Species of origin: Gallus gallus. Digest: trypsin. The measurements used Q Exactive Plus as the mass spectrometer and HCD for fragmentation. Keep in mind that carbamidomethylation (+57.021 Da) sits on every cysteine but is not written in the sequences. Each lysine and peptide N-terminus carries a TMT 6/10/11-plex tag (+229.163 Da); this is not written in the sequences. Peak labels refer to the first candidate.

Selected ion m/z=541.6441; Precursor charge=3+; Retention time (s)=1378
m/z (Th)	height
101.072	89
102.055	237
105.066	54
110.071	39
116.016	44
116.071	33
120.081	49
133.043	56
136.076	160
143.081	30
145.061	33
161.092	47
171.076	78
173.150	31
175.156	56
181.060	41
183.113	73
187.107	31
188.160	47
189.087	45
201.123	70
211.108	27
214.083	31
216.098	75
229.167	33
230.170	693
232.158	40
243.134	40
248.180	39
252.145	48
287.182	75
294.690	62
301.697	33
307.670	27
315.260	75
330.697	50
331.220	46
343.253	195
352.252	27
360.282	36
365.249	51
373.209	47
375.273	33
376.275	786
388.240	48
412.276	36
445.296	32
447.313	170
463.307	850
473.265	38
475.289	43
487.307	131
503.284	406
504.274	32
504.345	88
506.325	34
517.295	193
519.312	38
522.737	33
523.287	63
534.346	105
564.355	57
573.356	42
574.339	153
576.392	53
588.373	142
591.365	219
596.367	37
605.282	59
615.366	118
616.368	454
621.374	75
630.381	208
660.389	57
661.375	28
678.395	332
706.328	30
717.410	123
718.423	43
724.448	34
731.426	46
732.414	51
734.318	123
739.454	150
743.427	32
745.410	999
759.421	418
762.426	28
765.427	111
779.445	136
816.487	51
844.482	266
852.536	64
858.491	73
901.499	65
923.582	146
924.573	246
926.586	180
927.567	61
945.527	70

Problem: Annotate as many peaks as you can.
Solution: 376.275 -> y1 +K | 463.307 -> y2 +S | 232.158 -> y2²⁺ | 591.365 -> y3 +Q | 678.395 -> y4 +S | 779.445 -> y5 +T | 343.253 -> b1 +L | 503.284 -> b2 +C | 616.368 -> b3 +I | 745.410 -> b4 +E | 844.482 -> b5 +V | 945.527 -> b6 +T | 445.296 -> y2-H2O | 573.356 -> y3-H2O | 574.339 -> y3-NH3 | 287.182 -> y3-H2O²⁺ | 660.389 -> y4-H2O | 661.375 -> y4-NH3 | 330.697 -> y4-H2O²⁺ | 762.426 -> y5-NH3 | 315.260 -> a1 | 475.289 -> a2 | 588.373 -> a3 | 717.410 -> a4 | 816.487 -> a5 | 161.092 -> TS-CO internal | 171.076 -> TS-H2O internal | 183.113 -> VT-H2O internal | 189.087 -> TS internal | 201.123 -> VT internal | 216.098 -> SQ internal | 243.134 -> IE internal | 101.072 -> imm(Q) | 102.055 -> imm(E) | 133.043 -> imm(C(cam)) | 230.170 -> tag ion

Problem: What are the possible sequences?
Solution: LCIEVTSQSK
Confidence: almost certain

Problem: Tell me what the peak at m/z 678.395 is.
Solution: Ion y4 is the peak at m/z 678.395: the last 4 residues (SQSK), charge 1+.

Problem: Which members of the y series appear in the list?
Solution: y1, y2, y3, y4 and y5.

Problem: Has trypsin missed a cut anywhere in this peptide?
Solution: None were missed.

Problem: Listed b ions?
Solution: b1, b2, b3, b4, b5 and b6.